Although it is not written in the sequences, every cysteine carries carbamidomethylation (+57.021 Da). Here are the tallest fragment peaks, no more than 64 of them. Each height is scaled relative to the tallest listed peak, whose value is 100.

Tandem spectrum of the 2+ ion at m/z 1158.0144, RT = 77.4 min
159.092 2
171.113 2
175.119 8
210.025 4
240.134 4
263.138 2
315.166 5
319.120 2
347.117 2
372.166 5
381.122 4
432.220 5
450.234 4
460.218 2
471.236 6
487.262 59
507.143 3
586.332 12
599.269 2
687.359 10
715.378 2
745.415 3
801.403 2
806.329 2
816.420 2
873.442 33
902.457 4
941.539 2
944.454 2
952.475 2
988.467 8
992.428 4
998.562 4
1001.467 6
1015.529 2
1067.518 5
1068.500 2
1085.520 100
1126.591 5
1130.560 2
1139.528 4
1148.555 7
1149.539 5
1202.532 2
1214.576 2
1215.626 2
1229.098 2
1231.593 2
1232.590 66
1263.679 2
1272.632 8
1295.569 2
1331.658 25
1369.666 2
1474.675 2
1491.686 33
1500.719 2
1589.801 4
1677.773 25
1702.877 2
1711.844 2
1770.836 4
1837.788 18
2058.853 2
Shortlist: {"GSIGYCWCVFPN(+0.98)GTEVPNTR": "secure"}
Chemical formula: C101H147N27O32S2 | Monoisotopic mass: 2314.0147 Da | Intensity explained: 77% | Bonds covered: 14 of 19 | From protein: HLA class II histocompatibility antigen gamma chain (CD74, P04233) | Taxon: Homo sapiens | Residues the ladder does not order: G1-G4, P17-T19
Fragment matches: y1 at 175.119; y4 at 487.262; y5 at 586.332; y6 at 715.378; y7 at 816.420; y8 at 873.442; y9 at 988.467; y10 at 1085.520; y11 at 1232.590; y12 at 1331.658; y13 at 1491.686; y14 at 1677.773; y15 at 1837.788; b4 at 315.166; y10-18 at 1067.518; y10-17 at 1068.500; y11-18 at 1214.576; y13-17 at 1474.675; y16-17^2+ at 992.428; b3-18 at 240.134; b5-18 at 460.218; b7-18 at 806.329; int(IG) at 171.113; int(CW-28) at 319.120; int(CW) at 347.117; int(GYC) at 381.122; int(PN(+0.98)GTEV) at 599.269; W immonium at 159.092

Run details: In terms of species, the sample is from Homo sapiens. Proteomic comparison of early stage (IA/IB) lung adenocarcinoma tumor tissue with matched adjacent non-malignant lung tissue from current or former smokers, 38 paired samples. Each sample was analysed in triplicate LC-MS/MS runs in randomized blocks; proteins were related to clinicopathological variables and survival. The sample: material: lung tissue; clinical group: lung adenocarcinoma tumor; method: nanoLC-MS/MS, Q Exactive Plus, data-dependent, label-free. Method used for fragmentation: HCD.